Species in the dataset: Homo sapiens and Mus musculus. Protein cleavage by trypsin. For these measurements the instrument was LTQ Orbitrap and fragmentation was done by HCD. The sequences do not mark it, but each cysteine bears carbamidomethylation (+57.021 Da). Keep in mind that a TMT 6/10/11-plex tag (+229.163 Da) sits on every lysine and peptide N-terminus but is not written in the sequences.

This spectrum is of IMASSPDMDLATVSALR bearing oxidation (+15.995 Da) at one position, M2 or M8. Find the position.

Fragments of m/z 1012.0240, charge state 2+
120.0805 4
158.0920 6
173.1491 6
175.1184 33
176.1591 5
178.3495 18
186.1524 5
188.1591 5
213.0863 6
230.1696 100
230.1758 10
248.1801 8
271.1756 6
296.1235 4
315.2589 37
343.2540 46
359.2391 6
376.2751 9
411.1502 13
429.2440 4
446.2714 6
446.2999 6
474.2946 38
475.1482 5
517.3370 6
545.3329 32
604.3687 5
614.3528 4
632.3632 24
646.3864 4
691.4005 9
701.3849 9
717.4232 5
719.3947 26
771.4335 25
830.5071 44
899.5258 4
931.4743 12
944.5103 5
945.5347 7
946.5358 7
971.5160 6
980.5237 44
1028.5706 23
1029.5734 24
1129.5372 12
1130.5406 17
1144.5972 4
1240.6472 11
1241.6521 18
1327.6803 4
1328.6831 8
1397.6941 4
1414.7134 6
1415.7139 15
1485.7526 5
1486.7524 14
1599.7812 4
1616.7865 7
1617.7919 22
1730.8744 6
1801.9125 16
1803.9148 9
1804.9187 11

Ion(s) b2 at 474.2946, b4 at 632.3632 and b5 at 719.3947: match for M8, no match for M2. With the modification at M8, the peptide reads IMASSPDM[+15.9949]DLATVSALR.

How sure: 99%
Peak assignments:
- y1, 175.1184
- y3, 359.2391
- y4, 446.2714
- y6, 646.3864
- y7, 717.4232
- y8, 830.5071
- y9, 945.5347
- b1, 343.2540
- b2, 474.2946
- b3, 545.3329
- b4, 632.3632
- b5, 719.3947
- b7, 931.4743
- y1-NH3, 158.0920
- y2-NH3, 271.1756
- y4-NH3, 429.2440
- y10-CH4SO, 1028.5706
- y12-CH4SO, 1240.6472
- y13-CH4SO, 1327.6803
- y14-CH4SO, 1414.7134
- y15-CH4SO, 1485.7526
- y16-CH4SO, 1616.7865
- b4-H2O, 614.3528
- b5-H2O, 701.3849
- b9-CH4SO, 1129.5372
- a1, 315.2589
- a2, 446.2999
- a3, 517.3370
- a4, 604.3687
- a5, 691.4005
- internal PDM[+15.9949]D, 475.1482
- cleaved tag, 230.1696
- y9 13C, 946.5358
- y10-CH4SO 13C, 1029.5734
- b9-CH4SO 13C, 1130.5406